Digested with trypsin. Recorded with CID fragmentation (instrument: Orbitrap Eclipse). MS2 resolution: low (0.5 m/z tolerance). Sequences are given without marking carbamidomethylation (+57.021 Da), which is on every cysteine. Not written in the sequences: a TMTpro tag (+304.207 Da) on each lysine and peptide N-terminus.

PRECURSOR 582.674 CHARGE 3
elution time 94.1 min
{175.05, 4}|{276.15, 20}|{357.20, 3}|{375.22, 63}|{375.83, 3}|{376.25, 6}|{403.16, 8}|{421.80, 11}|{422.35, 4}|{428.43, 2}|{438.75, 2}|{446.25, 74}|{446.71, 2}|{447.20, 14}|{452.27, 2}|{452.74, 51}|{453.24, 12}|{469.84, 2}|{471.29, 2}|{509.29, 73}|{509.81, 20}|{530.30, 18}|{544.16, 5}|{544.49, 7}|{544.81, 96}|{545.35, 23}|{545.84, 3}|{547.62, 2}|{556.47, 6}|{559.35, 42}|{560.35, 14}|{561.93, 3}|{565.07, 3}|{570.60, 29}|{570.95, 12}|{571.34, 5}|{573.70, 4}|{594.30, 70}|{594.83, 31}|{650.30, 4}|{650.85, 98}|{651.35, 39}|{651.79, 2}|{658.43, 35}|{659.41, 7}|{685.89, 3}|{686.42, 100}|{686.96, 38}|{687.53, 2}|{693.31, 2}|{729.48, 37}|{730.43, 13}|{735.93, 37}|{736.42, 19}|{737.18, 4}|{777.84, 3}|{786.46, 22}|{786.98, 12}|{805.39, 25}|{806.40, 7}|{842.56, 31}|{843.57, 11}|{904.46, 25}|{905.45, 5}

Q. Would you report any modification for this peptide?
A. The answer is no.

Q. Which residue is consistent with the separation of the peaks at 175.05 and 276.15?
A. Observed 101.10, residue mass 101.05, matched to threonine (T).

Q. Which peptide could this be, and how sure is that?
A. VDGNDVLAVLAVTR
Conf.: 99%

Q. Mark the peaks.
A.
175.05	y1
276.15	y2
357.20	y3-H2O
375.22	y3
403.16	b5^2
421.80	y8^2
446.25	y4
471.29	y9^2
509.29	b7^2
544.81	b8^2
559.35	y5
560.35	y5+i
594.30	b9^2
650.85	b10^2
658.43	y6
659.41	y6+i
686.42	b11^2
729.48	y7
730.43	y7+i
735.93	b12^2
786.46	b13^2
805.39	b5
806.40	b5+i
842.56	y8
843.57	y8+i
904.46	b6
905.45	b6+i

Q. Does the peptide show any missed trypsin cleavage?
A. It has none.

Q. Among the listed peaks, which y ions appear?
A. y1, y2, y3, y4, y5, y6, y7, y8 and y9.